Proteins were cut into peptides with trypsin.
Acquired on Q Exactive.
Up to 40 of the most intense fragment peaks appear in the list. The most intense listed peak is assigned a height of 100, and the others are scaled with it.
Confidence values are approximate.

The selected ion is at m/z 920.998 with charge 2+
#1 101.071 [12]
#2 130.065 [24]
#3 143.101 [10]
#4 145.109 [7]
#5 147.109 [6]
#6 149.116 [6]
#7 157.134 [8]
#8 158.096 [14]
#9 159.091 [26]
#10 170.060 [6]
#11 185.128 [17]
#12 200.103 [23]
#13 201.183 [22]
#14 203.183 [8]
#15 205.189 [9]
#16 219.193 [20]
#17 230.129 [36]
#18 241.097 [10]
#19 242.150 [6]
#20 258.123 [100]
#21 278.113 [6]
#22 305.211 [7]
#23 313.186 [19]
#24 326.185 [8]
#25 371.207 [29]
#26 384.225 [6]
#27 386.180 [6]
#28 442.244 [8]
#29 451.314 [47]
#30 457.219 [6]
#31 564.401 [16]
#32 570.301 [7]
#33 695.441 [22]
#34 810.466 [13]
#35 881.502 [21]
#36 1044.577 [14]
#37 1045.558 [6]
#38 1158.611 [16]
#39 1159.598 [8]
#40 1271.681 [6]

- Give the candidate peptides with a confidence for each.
  WAIAQLNYADMLK[iTRAQ8plex]
How sure: very strong

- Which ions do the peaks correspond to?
  imm(Q) = 101.071, int AI-CO = 157.134, imm(W) = 159.091, int AI = 185.128, int AQ = 200.103, a_2 = 230.129, int QL = 242.150, b_2 = 258.123, int NY = 278.113, whole tag = 305.211, int IAQ = 313.186, b_3 = 371.207, int AIAQ = 384.225, b_4 = 442.244, y_1 = 451.314, y_2 = 564.401, b_5 = 570.301, y_3 = 695.441, y_4 = 810.466, y_5 = 881.502, y_6 = 1044.577, y_7 = 1158.611, y_8 = 1271.681

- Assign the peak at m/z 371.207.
  m/z 371.207: b_3, the first 3 residues (WAI), charge 1+.

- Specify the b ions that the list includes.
  b2, b3, b4 and b5.

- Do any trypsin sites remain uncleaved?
  None.

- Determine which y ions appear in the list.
  y1, y2, y3, y4, y5, y6, y7 and y8.